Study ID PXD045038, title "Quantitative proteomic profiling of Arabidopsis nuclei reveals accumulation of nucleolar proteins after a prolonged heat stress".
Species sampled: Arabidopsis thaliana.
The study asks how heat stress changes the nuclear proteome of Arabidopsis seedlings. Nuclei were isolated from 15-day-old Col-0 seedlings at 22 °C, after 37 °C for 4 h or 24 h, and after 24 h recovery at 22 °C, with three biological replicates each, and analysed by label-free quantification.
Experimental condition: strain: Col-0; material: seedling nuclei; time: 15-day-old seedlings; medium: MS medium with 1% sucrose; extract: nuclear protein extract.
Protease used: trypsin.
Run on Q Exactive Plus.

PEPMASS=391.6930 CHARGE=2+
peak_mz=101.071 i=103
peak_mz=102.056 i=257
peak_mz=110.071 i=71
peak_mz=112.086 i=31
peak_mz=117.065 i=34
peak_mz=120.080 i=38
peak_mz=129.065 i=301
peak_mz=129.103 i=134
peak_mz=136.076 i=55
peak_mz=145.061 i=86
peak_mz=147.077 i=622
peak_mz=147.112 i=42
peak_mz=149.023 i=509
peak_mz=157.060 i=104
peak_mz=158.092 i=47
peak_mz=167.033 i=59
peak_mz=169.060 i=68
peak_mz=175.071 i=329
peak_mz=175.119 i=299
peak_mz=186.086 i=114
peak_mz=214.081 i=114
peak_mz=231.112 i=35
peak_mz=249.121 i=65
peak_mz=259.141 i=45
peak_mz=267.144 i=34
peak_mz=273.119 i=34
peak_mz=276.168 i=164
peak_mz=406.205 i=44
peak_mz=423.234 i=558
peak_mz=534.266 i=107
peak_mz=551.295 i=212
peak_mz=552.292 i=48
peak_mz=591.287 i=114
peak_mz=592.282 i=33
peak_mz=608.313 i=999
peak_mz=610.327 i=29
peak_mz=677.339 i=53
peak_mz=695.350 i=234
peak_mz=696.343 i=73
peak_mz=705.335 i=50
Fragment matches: 175.119 y1, 276.168 y2, 423.234 y3, 551.295 y4, 608.313 y5, 695.350 y6, 175.071 b2, 158.092 y1-NH3, 259.141 y2-NH3, 406.205 y3-NH3, 534.266 y4-NH3, 267.144 y4-H2O²⁺, 591.287 y5-NH3, 677.339 y6-H2O, 157.060 b2-H2O, 214.081 b3-H2O, 147.077 a2, 117.065 int SG-CO, 145.061 int SG, 186.086 int GQ, 273.119 int SGQ, 101.071 Imm-Q, 112.086 Imm-R-NH3, 120.080 Imm-F
Call: SSGQFTR
Certainty: 99%
Modifications: none
Monoisotopic mass: 781.3719 Da
Error: -0.5 ppm
Bond coverage: 6 of 6
Protein match: 17.6 kDa class I heat shock protein 2 (HSP17.6B, Q9ZW31)
Location: 104-110
Neutral mass: 781.371 Da
Order taken from the database: none